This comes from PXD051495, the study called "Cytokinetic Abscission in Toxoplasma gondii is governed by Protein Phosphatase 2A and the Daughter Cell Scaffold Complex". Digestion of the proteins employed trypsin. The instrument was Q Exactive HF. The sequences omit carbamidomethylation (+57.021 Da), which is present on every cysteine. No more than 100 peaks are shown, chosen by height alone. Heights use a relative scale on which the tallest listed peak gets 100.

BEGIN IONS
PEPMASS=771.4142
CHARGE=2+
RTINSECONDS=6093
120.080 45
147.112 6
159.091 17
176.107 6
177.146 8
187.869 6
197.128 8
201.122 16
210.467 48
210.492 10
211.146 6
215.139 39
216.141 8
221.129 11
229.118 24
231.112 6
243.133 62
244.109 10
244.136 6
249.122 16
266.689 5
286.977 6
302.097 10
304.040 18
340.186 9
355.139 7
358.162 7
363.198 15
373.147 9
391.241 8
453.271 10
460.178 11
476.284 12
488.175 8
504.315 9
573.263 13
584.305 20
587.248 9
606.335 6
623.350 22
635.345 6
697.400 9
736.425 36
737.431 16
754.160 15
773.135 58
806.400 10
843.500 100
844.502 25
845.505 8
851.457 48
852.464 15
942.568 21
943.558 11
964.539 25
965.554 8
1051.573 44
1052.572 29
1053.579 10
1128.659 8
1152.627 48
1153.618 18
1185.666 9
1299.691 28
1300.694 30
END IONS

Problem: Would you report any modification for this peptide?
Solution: No, none to report.

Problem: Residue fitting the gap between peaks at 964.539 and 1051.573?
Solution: Spacing 87.034 -> serine (S), residue mass 87.032.

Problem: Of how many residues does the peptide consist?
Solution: 13 residues long.

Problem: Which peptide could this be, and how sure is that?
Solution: LEFTSLDLFLSTR - very high, 99%

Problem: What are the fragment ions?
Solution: 120.080 [immonium F], 201.122 [internal-SL], 215.139 [a_2], 216.141 [a_2 isotope], 221.129 [internal-FT-CO], 229.118 [internal-LD], 231.112 [internal-FT-H2O], 243.133 [b_2], 244.136 [b_2 isotope], 249.122 [internal-FT], 363.198 [y_3], 476.284 [y_4], 623.350 [y_5], 736.425 [y_6], 737.431 [y_6 isotope], 806.400 [b_7], 851.457 [y_7], 852.464 [y_7 isotope], 964.539 [y_8], 1051.573 [y_9], 1052.572 [y_9 isotope], 1053.579 [y_9 2nd isotope], 1152.627 [y_10], 1299.691 [y_11], 1300.694 [y_11 isotope]

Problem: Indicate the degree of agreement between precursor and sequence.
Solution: +0.1 ppm, based on a calculated m/z of 771.4141.

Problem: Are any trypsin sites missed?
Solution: No, none.